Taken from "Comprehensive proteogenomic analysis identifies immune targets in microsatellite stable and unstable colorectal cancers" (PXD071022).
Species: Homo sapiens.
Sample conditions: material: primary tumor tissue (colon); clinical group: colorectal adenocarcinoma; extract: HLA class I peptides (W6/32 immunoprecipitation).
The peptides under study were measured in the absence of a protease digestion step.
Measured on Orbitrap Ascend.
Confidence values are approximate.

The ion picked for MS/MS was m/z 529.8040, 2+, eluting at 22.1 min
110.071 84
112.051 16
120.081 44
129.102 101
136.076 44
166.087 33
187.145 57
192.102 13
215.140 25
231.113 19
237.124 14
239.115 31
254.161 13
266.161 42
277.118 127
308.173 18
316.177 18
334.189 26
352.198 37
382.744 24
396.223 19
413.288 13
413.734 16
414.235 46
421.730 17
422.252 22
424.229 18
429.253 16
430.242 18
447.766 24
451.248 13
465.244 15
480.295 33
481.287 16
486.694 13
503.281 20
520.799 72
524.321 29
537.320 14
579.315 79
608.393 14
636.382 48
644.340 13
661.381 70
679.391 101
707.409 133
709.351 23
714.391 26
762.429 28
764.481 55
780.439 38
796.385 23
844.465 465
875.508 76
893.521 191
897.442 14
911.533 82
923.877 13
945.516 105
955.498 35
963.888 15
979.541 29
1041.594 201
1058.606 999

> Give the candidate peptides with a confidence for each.
1) LTHKGVKEF | 0.99

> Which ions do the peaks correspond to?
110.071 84 imm H
112.051 16 unassigned
120.081 44 imm F
129.102 101 unassigned
136.076 44 unassigned
166.087 33 y1
187.145 57 a2
192.102 13 unassigned
215.140 25 b2
231.113 19 unassigned
237.124 14 unassigned
239.115 31 int(TH)
254.161 13 unassigned
266.161 42 int(HK)
277.118 127 y2-H2O
308.173 18 unassigned
316.177 18 unassigned
334.189 26 b3-H2O
352.198 37 b3
382.744 24 b7++
396.223 19 unassigned
413.288 13 int(KGVK)
413.734 16 y7-H2O++
414.235 46 int(GVKE)
421.730 17 unassigned
422.252 22 int(HKGV)
424.229 18 int(THKG)
429.253 16 unassigned
430.242 18 unassigned
447.766 24 unassigned
451.248 13 unassigned
465.244 15 unassigned
480.295 33 b4
481.287 16 unassigned
486.694 13 unassigned
503.281 20 unassigned
520.799 72 precursor-H2O++
524.321 29 unassigned
537.320 14 b5
579.315 79 y5
608.393 14 a6
636.382 48 b6
644.340 13 unassigned
661.381 70 unassigned
679.391 101 unassigned
707.409 133 y6
709.351 23 unassigned
714.391 26 unassigned
762.429 28 unassigned
764.481 55 b7
780.439 38 unassigned
796.385 23 unassigned
844.465 465 y7
875.508 76 b8-H2O
893.521 191 b8
897.442 14 unassigned
911.533 82 unassigned
923.877 13 unassigned
945.516 105 y8
955.498 35 unassigned
963.888 15 unassigned
979.541 29 unassigned
1041.594 201 unassigned
1058.606 999 precursor

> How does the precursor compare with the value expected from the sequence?
The computed m/z is 529.8033; the error is therefore +1.3 ppm.

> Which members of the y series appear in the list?
y1, y5, y6, y7 and y8.

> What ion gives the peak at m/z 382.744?
That's b7++ at m/z 382.744, in other words the first 7 residues (LTHKGVK), charge 2+.